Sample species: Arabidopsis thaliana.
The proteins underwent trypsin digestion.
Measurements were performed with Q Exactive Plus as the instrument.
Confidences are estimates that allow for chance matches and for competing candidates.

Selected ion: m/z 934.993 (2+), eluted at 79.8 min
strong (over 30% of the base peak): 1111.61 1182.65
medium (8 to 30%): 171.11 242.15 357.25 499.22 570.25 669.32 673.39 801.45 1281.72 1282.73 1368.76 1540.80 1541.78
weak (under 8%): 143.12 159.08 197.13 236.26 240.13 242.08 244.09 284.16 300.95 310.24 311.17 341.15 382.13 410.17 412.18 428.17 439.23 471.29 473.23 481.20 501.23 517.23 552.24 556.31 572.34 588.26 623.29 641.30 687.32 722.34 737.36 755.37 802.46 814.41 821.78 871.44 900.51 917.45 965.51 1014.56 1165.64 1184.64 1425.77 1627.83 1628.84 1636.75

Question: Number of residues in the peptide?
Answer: Peptide length = 19 residues.

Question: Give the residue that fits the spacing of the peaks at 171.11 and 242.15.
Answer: gap=71.04; residue=alanine (A); residue mass=71.04

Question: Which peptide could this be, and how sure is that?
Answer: VAASN[Deamidated]GSVAPNVQTTNPLK
Probability correct: 99%
Close rivals: n/a

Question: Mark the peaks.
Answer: 357.25 y3 | 471.29 y4 | 572.34 y5 | 673.39 y6 | 801.45 y7 | 900.51 y8 | 1014.56 y9 | 1111.61 y10 | 556.31 y10^2+ | 1182.65 y11 | 1281.72 y12 | 1368.76 y13 | 1425.77 y14 | 1540.80 y15 | 1627.83 y16 | 814.41 y16^2+ | 171.11 b2 | 242.15 b3 | 501.23 b6 | 588.26 b7 | 687.32 b8 | 1165.64 y11-17 | 311.17 b4-18 | 570.25 b7-18 | 669.32 b8-18 | 143.12 a2 | 473.23 a6 | 159.08 int(AS) | 439.23 int(PNVQ) | 1282.73 y12 isotope | 1628.84 y16 isotope

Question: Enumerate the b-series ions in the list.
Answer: b2, b3, b6, b7 and b8.

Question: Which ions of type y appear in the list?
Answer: y3, y4, y5, y6, y7, y8, y9, y10, y11, y12, y13, y14, y15 and y16.

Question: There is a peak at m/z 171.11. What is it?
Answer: m/z 171.11 is assigned as b2, that is, the first 2 residues (VA), charge 1+.